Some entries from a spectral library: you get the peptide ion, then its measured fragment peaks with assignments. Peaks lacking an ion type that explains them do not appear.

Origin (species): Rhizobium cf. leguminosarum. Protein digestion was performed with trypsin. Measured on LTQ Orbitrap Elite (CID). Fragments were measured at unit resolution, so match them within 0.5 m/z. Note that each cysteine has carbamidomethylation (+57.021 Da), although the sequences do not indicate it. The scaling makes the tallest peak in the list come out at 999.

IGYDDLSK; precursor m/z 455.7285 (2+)
797.34 (Intensität 999) [y7], 740.22 (Intensität 817) [y6], 798.28 (Intensität 378) [y7 13C], 741.21 (Intensität 341) [y6 13C], 170.89 (Intensität 221) [b2], 577.12 (Intensität 196) [y5], 446.51 (Intensität 161) [parent-H2O^2+], 370.57 (Intensität 104) [y6^2+], 347.09 (Intensität 89) [y3], 578.12 (Intensität 70) [y5 13C],
564.04 (Intensität 68) [b5], 462.15 (Intensität 59) [y4], 746.22 (Intensität 40) [b7-H2O], 449.10 (Intensität 30) [b4], 234.01 (Intensität 29) [y2], 142.91 (Intensität 27) [a2], 564.93 (Intensität 26) [b5 13C], 764.36 (Intensität 25) [b7], 444.11 (Intensität 23) [y4-H2O]
Match probability: 0.99

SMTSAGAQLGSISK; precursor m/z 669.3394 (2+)
660.13 (Intensität 999) [parent-H2O^2+], 860.35 (Intensität 300) [y9], 1119.51 (Intensität 249) [y12], 931.38 (Intensität 176) [y10], 861.34 (Intensität 167) [y9 13C], 491.11 (Intensität 153) [y5], 1018.36 (Intensität 132) [y11], 1120.46 (Intensität 114) [y12 13C], 604.17 (Intensität 111) [y6], 1019.37 (Intensität 103) [y11 13C],
732.26 (Intensität 102) [y7], 847.26 (Intensität 85) [b9], 829.27 (Intensität 82) [b9-H2O], 803.36 (Intensität 80) [y8], 459.96 (Intensität 72) [b5-H2O], 389.02 (Intensität 65) [b4-H2O], 233.91 (Intensität 64) [y2], 932.35 (Intensität 62) [y10 13C], 434.14 (Intensität 59) [y4], 1086.29 (Intensität 58) [b12-H2O],
319.93 (Intensität 55) [b3], 347.01 (Intensität 55) [y3], 716.17 (Intensität 51) [b8-H2O], 733.35 (Intensität 50) [y7 13C], 588.16 (Intensität 48) [b7-H2O], 218.85 (Intensität 45) [b2], 560.18 (Intensität 40) [y12^2+], 478.03 (Intensität 40) [b5], 517.02 (Intensität 36) [b6-H2O], 804.35 (Intensität 32) [y8 13C],
1102.43 (Intensität 30) [y12-NH3], 1101.39 (Intensität 30) [y12-H2O], 991.23 (Intensität 28) [b11], 848.26 (Intensität 25) [b9 13C], 492.08 (Intensität 25) [y5 13C]
Match probability: 0.85